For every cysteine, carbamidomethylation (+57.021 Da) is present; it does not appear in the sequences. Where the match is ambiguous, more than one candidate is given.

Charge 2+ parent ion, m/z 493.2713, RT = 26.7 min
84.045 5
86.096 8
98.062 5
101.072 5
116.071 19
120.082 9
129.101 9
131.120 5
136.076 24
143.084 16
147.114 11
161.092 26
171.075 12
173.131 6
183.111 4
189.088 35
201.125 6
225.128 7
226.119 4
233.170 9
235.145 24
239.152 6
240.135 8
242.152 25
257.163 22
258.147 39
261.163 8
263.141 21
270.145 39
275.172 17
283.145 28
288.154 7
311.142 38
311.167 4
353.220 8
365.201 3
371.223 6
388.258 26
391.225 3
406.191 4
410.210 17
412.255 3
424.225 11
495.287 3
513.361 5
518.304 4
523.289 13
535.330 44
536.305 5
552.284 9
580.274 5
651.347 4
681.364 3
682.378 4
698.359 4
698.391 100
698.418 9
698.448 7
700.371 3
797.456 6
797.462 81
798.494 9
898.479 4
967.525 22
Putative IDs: {"STVYFLQK": "near certain, 99%"}
Chemical formula: C47H72N10O13 | Theoretical neutral mass: 984.5280 Da | Mass error: +0.0 ppm | Cleavages seen: 6 of 7
Peak annotations: immonium Q-NH3 (84.045), immonium L/I (86.096), immonium Q (101.072), immonium F (120.082), y1-H2O (129.101), immonium Y (136.076), y1 (147.114), a2 (161.092), b2-H2O (171.075), int(TV-CO) (173.131), b2 (189.088), int(TV) (201.125), int(VY-CO) (235.145), int(LQ) (242.152), y2-H2O (257.163), y2-NH3 (258.147), int(FL) (261.163), int(VY) (263.141), b3-H2O (270.145), y2 (275.172), int(YF-CO) (283.145), b3 (288.154), int(YF) (311.142), y3 (388.258), int(VYF) (410.210), int(YFL) (424.225), y4-NH3 (518.304), y4 (535.330), int(YFLQ) (552.284), b5-H2O (580.274), y5-NH3 (681.364), y5 (698.391), y6 (797.456)

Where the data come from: This sample is of Schistosoma haematobium origin. Sample details: run type: fraction series; strain: Egyptian strain; extract: OFFGEL fraction, trypsin digest; fraction: 21. Cleaved with trypsin. The mass spectrometer used for acquisition was TripleTOF 5600.